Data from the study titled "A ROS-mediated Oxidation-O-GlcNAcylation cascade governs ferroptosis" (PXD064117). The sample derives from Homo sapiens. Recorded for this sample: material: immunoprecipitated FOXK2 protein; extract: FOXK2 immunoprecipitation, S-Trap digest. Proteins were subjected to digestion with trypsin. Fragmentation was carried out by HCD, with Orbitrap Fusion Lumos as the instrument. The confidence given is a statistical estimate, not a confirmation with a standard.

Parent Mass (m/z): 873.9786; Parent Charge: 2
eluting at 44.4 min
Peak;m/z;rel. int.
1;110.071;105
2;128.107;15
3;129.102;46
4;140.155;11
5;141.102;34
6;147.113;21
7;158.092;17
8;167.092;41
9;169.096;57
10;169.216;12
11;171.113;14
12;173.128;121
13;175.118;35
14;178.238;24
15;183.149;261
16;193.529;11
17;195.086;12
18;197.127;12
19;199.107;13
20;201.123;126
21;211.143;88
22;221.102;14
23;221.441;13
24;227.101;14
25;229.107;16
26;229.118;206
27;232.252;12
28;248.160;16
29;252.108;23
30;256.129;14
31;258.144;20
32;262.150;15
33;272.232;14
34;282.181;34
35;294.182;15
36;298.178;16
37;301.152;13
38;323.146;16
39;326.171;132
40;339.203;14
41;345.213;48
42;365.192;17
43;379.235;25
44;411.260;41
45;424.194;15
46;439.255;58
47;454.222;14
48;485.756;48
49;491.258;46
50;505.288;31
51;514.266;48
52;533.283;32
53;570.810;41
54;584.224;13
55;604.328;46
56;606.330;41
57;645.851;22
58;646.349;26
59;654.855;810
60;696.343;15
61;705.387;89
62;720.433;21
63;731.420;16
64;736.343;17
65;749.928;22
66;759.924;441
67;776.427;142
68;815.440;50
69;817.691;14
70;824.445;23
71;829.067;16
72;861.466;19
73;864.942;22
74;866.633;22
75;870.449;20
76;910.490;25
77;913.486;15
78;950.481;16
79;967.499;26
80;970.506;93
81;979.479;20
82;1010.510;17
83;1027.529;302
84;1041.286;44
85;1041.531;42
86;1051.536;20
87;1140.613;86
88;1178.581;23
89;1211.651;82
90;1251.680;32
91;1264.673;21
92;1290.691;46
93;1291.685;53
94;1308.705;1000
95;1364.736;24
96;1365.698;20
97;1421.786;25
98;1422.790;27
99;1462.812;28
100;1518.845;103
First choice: VEPIPAIGH[Carbamidomethyl]ATLGTASR (high, 90%)
Modifications: carbamidomethylation on H9 | Formula: C76H127N23O24 | Mass error: +0.1 ppm | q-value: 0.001 | Species: Homo sapiens | Precursor neutral mass: 1745.943 Da
Peak labels: 110.07 imm. H; 141.10 internal PA-28; 158.09 y1-17; 169.10 internal PA; 171.11 internal IG; 175.12 y1; 183.15 internal PI-28; 199.11 internal EP-28; 201.12 a2; 211.14 internal PI; 227.10 internal EP; 229.12 b2; 252.11 internal GH[Carbamidomethyl]; 262.15 y2; 282.18 internal IPA; 298.18 a3; 323.15 internal GH[Carbamidomethyl]A; 326.17 b3; 339.20 internal PAIG; 365.19 internal IGH[Carbamidomethyl]; 379.24 internal PIPA; 411.26 a4; 424.19 internal GH[Carbamidomethyl]AT; 439.26 b4; 485.76 y9^2; 491.26 y5; 514.27 y10^2; 533.28 internal PAIGH[Carbamidomethyl]; 570.81 y11^2; 606.33 y12^2; 645.85 y13-18^2; 646.35 y13-18^2+i; 654.86 y13^2; 705.39 y7; 720.43 b7; 759.92 y15^2; 776.43 y8; 815.44 y16-18^2; 824.45 y16^2; 970.51 y9; 1010.51 y10-17; 1027.53 y10; 1140.61 y11; 1211.65 y12; 1290.69 y13-18; 1291.69 y13-17; 1308.71 y13; 1421.79 y14; 1422.79 y14+i; 1518.85 y15